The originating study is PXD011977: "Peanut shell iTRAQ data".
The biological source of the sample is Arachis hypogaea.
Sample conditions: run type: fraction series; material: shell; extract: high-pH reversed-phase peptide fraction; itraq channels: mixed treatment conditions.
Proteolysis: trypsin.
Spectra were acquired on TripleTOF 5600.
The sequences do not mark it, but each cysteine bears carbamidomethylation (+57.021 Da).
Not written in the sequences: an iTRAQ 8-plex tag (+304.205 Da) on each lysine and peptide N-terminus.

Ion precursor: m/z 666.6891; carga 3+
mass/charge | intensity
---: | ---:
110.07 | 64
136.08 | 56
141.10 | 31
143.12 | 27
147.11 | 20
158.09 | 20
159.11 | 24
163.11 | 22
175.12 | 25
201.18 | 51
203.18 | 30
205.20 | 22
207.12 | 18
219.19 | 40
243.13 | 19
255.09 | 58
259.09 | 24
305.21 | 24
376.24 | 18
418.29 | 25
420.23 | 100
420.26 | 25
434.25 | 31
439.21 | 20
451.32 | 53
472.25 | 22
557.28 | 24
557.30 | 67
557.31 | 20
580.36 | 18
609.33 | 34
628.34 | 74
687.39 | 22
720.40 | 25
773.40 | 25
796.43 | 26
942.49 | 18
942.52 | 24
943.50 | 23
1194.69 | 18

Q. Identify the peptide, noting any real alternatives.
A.
1. DHAVSELGIYGTYLR 99%

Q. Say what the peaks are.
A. Imm-H 110.07; Imm-Y 136.08; y(1)-NH3 158.09; y(1) 175.12; b(1) 420.23; b(6)++ 472.25; b(2) 557.30; y(5) 609.33; b(3) 628.34; b(5)-H2O 796.43; y(8) 942.49; b(6) 943.50

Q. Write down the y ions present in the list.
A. y1, y5 and y8.